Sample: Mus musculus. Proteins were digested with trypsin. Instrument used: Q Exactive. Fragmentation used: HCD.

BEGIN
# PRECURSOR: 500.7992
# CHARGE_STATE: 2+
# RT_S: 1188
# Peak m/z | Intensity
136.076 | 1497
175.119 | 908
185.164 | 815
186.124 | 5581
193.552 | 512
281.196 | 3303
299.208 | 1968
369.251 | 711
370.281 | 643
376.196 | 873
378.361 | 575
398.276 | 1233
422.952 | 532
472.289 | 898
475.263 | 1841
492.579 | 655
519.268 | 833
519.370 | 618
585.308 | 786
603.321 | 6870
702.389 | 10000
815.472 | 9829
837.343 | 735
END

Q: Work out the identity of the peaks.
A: 175.119 y1 +R; 376.196 y3 +NS; 475.263 y4 +V; 603.321 y5 +Q; 702.389 y6 +V; 815.472 y7 +L; 472.289 y8^2 +K; 186.124 b2 +GK; 299.208 b3 +L; 398.276 b4 +V; 585.308 y5-H2O; 281.196 b3-H2O; 370.281 a4

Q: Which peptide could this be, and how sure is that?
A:
1. GKLVQVNSR, firm, 99%

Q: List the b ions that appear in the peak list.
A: b2, b3 and b4.